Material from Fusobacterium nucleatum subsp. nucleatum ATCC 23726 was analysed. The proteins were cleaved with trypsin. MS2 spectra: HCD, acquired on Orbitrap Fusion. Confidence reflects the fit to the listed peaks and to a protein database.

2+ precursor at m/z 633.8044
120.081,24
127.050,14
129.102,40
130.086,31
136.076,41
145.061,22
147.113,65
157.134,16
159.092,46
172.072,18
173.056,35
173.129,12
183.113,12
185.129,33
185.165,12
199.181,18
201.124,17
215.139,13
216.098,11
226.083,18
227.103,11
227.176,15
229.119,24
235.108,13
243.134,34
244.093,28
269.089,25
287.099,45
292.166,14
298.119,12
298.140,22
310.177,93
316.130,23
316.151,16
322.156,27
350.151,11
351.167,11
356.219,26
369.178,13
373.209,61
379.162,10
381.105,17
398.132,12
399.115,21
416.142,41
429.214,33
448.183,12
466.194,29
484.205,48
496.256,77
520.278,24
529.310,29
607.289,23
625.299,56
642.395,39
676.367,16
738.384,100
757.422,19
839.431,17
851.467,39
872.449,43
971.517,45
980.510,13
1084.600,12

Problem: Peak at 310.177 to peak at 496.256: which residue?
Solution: Measured gap 186.079 versus residue mass 186.079: a match to tryptophan (W).

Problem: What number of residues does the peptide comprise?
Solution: Peptide length = 10 residues.

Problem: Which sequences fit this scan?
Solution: DGNEIIEWYK
Confidence: 0.99

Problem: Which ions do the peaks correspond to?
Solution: 147.11 y1 | 310.18 y2 | 496.26 y3 | 625.30 y4 | 738.38 y5 | 851.47 y6 | 980.51 y7 | 173.06 b2 | 287.10 b3 | 416.14 b4 | 129.10 y1-18 | 130.09 y1-17 | 292.17 y2-18 | 607.29 y4-18 | 269.09 b3-18 | 398.13 b4-18 | 399.12 b4-17 | 145.06 a2 | 172.07 internal GN | 199.18 internal II-28 | 215.14 internal EI-28 | 216.10 internal NE-28 | 226.08 internal NE-18 | 227.18 internal II | 243.13 internal EI | 244.09 internal NE | 298.12 internal EW-18 | 316.13 internal EW | 322.16 internal WY-28 | 350.15 internal WY | 356.22 internal EII | 429.21 internal IEW | 136.08 imm. Y | 159.09 imm. W

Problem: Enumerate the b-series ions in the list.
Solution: b2, b3 and b4.